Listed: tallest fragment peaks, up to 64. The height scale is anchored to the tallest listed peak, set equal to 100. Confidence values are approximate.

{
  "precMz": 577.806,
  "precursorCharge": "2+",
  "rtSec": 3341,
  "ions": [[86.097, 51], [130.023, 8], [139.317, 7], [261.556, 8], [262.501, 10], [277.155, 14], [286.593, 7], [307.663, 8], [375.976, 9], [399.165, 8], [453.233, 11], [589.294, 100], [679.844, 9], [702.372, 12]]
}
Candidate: [Gln->pyro-Glu]-QDLLIPETSR (possible, 60%)
Observed mass: 1153.597 Da
Peak annotations:
m/z 589.29: y5
m/z 702.37: y6
m/z 453.23: b4
m/z 86.10: L/I immonium

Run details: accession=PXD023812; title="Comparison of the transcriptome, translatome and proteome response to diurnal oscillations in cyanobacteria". Taxonomy: Synechocystis sp. PCC 6803 substr. GT-I. Recorded for this sample: strain: PCC 6803 substrain GT-I; material: cells; medium: BG-11; setting: turbidostat photobioreactor, artificial day-night light regime, 7% CO2. Protease used: trypsin. Instrument: Q Exactive HF (fragmentation by HCD).